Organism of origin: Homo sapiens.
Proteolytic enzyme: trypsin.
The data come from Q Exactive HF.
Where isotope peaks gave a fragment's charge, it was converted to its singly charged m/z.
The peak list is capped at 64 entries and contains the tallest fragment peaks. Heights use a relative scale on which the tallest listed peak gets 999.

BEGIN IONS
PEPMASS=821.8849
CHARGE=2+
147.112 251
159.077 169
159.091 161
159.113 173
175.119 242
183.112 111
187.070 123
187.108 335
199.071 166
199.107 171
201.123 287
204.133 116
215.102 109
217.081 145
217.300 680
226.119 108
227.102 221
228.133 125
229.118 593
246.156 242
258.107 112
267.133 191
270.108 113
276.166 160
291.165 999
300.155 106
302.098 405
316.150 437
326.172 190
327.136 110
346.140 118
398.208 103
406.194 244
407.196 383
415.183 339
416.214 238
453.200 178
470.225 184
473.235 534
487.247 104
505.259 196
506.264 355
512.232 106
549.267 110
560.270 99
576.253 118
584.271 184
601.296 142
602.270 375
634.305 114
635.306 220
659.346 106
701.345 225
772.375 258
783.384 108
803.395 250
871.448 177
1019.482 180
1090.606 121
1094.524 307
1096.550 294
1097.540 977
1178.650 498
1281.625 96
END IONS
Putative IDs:
- LDADMPEVAVEGPN(deam)GK (0.95)
Mods: deamidation on N14
Elemental formula: C69H111N17O27S
Intensity explained: 38%
Backbone bonds with an ion: 12 of 15
Protein: Neuroblast differentiation-associated protein AHNAK (AHNAK, Q09666)
Position in protein: 2353-2368
Organism: Homo sapiens
Precursor neutral mass: 1641.755 Da
Residues the ladder does not order: L1-D2, P6-E7, P13-N14
Ion assignments:
y1 147.112
y2-NH3 187.108
a2 201.123
y2 204.133
b2 229.118
internal GPN(deam) 270.108
b3 300.155
internal DAD 302.098
internal PEV 326.172
b4 415.183
y4 416.214
y5 473.235
y11++ 549.267
y6-H2O 584.271
y6 602.270
y7 701.345
y8 772.375
y9 871.448
y11 1097.540